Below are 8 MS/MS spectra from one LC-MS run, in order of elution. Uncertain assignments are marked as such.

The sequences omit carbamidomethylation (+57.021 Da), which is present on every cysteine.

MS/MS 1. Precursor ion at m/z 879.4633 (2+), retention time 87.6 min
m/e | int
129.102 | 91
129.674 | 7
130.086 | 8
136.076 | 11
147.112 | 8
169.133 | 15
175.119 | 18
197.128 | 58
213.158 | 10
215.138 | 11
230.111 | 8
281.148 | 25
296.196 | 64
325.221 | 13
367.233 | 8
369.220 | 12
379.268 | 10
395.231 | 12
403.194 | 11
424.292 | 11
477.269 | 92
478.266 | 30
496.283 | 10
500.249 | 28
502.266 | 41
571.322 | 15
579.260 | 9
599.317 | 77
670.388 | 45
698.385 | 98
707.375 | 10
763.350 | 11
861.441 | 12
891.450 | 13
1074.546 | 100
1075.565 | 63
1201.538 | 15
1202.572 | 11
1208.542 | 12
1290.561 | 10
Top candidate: no reliable match
Observed mass: 1756.912 Da

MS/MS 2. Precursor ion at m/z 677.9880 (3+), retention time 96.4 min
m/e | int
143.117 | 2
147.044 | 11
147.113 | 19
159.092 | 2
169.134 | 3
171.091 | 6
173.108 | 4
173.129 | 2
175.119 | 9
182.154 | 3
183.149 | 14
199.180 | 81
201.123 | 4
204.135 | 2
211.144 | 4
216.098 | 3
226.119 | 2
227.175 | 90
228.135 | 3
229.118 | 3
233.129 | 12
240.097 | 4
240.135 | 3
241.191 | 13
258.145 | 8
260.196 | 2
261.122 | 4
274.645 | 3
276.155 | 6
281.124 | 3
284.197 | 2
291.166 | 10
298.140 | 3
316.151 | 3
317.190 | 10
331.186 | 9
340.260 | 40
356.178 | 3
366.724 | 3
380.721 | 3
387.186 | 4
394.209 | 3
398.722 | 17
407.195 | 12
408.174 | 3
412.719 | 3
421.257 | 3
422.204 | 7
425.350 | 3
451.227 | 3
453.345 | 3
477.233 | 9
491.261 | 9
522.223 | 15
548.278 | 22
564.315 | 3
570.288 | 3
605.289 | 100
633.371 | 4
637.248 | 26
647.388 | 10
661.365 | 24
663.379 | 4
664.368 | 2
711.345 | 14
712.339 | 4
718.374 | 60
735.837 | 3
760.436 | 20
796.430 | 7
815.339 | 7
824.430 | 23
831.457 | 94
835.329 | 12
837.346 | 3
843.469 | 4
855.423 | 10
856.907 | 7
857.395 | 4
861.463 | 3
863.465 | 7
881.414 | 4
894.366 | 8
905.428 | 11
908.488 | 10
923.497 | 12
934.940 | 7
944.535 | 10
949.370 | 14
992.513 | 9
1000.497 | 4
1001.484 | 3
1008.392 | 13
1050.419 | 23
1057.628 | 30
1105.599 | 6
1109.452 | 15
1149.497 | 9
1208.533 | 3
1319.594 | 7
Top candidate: no peptide assigned
Observed mass: 2030.942 Da

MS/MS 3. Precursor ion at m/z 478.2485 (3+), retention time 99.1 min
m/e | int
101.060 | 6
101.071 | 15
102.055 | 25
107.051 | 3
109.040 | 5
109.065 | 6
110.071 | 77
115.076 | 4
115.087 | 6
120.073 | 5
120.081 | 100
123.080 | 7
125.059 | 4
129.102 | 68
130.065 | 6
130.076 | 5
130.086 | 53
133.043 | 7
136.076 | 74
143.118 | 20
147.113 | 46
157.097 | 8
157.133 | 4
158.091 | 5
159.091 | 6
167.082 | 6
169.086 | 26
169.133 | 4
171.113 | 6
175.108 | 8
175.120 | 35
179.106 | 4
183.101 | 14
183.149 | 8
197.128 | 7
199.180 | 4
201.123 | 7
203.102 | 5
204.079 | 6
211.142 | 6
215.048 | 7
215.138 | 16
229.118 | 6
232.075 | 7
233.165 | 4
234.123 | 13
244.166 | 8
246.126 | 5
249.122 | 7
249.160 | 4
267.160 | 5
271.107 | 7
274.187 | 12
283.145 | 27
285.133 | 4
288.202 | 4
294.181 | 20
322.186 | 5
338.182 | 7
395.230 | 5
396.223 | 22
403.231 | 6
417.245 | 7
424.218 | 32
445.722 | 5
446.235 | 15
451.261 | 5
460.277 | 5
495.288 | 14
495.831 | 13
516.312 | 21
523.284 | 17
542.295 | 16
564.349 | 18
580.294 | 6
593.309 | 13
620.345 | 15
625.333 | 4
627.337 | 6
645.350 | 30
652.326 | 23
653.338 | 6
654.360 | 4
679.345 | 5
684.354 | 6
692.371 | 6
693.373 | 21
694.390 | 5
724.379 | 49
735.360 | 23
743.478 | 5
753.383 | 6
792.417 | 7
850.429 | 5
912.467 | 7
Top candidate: not identified
Observed mass: 1431.724 Da

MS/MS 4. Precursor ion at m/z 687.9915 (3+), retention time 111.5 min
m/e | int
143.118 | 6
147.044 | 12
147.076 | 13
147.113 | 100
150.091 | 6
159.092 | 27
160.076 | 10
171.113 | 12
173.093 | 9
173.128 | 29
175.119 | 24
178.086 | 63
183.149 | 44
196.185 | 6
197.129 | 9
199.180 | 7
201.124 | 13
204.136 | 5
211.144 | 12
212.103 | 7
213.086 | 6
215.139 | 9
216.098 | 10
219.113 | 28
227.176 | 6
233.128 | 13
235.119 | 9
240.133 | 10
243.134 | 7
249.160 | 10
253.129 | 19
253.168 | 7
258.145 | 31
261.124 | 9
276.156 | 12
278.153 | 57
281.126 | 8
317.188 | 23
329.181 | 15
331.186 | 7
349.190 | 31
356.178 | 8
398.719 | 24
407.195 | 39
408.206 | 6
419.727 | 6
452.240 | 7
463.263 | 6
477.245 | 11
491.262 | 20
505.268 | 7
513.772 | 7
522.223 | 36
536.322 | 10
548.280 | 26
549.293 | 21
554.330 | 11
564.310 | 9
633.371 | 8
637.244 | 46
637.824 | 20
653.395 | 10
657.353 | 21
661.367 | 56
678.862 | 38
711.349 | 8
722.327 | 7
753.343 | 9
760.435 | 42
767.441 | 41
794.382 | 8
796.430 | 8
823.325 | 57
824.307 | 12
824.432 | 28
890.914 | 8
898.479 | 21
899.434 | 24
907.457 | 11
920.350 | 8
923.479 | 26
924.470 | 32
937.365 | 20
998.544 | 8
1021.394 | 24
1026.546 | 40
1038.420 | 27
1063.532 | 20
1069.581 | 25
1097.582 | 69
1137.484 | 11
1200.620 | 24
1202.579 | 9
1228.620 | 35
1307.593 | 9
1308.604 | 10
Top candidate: unidentified
Observed mass: 2060.953 Da

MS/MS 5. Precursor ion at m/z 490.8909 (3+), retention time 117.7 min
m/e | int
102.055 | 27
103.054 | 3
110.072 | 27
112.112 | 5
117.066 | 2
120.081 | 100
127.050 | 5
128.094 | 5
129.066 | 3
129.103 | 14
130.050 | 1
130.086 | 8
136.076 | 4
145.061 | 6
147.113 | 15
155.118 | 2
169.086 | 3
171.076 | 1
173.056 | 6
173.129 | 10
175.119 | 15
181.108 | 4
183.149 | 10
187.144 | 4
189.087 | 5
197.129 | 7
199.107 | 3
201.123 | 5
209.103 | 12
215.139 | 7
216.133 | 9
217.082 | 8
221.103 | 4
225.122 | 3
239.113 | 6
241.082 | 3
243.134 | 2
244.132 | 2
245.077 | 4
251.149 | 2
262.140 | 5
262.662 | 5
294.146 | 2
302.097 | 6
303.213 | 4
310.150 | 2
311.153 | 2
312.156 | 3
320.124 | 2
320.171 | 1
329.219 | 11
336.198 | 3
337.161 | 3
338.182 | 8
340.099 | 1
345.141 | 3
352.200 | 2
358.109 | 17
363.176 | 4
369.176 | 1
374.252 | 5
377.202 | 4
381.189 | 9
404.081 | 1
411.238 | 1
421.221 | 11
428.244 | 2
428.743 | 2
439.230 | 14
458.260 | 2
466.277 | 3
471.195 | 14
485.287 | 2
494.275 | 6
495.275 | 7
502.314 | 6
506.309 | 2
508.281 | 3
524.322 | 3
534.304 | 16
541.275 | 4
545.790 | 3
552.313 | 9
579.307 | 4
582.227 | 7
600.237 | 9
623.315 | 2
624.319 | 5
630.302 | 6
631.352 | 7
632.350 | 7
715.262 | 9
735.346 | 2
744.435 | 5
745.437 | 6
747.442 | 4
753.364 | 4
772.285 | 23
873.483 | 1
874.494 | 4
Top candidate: no confident match
Observed mass: 1469.651 Da

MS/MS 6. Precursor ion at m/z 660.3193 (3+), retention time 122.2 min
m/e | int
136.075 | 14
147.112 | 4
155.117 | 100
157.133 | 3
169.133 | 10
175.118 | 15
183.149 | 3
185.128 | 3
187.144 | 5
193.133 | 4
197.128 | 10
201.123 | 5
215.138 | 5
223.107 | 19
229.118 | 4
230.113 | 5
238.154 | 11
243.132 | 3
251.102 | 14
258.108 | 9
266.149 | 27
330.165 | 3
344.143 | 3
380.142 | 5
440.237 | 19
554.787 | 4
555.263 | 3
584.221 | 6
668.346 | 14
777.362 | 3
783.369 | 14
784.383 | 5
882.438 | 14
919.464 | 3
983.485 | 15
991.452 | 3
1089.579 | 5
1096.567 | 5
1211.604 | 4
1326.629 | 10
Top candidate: not identified
Observed mass: 1977.936 Da

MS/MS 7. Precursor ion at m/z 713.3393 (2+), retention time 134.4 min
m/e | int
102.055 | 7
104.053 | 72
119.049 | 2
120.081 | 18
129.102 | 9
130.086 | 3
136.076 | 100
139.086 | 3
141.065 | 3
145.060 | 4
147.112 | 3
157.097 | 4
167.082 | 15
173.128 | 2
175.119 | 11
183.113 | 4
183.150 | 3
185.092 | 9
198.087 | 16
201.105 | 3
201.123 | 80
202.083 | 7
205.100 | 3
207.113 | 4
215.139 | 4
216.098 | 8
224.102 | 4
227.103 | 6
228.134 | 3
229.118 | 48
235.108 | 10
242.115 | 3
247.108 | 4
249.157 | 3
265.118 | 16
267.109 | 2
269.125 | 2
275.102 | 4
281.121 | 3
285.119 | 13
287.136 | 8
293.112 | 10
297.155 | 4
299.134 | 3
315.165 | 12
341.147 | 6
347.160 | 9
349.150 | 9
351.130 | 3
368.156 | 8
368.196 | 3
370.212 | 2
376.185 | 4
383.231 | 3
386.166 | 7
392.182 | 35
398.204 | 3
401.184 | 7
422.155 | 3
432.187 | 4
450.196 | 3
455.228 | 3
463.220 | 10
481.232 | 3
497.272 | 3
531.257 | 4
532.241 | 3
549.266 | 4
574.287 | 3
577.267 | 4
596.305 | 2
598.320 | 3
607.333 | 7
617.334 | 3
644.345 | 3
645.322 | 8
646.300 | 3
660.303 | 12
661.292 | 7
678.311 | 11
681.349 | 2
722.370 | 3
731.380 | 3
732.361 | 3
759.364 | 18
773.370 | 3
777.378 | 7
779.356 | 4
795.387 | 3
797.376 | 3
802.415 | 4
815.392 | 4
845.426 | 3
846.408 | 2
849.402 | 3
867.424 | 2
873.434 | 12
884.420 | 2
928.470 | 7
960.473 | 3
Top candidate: unknown
Observed mass: 1424.664 Da

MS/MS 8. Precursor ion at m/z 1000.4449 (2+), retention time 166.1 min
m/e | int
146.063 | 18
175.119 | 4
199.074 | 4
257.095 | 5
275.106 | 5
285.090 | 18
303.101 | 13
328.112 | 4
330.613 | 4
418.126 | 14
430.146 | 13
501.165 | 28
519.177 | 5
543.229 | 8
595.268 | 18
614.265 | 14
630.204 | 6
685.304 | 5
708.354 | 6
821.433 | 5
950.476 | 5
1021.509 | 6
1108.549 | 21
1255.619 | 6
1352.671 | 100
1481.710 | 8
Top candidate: unassigned
Observed mass: 1998.875 Da

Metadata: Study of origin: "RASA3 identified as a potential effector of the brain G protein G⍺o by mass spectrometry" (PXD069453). Species sampled: Mus musculus. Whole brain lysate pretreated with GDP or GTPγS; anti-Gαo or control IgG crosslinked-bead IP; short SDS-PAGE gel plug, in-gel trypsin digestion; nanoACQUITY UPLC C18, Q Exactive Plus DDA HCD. Recorded for this sample: material: whole brain lysate immunoprecipitate; treatment: anti-Gαo IP, GTPγS; dose: 100 µM nucleotide; extract: gel plug in-gel tryptic digest. The proteins were cleaved with trypsin. MS instrument: Q Exactive Plus.